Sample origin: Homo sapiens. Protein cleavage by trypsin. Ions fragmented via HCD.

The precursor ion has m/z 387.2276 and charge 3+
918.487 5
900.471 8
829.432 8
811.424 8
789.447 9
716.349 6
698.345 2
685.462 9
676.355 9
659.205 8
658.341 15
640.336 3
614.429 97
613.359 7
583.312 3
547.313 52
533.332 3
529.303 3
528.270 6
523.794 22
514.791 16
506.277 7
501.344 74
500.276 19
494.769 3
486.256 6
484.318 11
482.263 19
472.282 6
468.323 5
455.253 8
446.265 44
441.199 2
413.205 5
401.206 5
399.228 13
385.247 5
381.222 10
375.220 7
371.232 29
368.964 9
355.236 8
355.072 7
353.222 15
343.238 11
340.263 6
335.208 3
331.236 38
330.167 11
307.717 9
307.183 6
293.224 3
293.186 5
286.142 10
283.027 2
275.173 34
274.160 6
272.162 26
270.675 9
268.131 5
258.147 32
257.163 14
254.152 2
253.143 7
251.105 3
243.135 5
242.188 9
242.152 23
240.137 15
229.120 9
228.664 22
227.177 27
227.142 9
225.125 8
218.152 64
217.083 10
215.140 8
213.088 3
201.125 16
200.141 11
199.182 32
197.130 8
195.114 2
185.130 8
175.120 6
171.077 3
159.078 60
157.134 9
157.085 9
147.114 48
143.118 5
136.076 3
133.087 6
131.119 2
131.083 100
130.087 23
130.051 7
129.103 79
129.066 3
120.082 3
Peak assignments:
- y1, 147.114
- y2, 218.152
- y3, 331.236
- y4, 446.265
- y5, 547.313
- y5++, 274.160
- y6, 676.355
- y7, 789.447
- y8, 918.487
- y9++, 523.794
- b2, 242.188
- b3, 371.232
- b4, 484.318
- b5, 613.359
- b5++, 307.183
- b7, 829.432
- y1-H2O, 129.103
- y1-NH3, 130.087
- y2-H2O, 200.141
- y2-NH3, 201.125
- y5-H2O, 529.303
- y6-H2O, 658.341
- y6-NH3++, 330.167
- y8-H2O, 900.471
- y9-H2O++, 514.791
- b3-H2O, 353.222
- b7-H2O, 811.424
- a3, 343.238
- precursor-H2O+++, 381.222
- int TDIA, 401.206
- int KELE, 500.276
Candidate sequences:
- LKELETDIAK, almost certain
Elemental formula: C51H90N12O18 | Matched intensity: 41% | Protein: Centrosomal protein of 290 kDa (CEP290, O15078) | Position in protein: 2279-2288 | Precursor neutral mass: 1158.661 Da
Looks chimeric with: SALIIQK, charge 2, m/z 386.75; its peaks: b2 159.078, b3 272.162, y2 275.173, b4 385.247, y4 501.344, y5 614.429, y6 685.462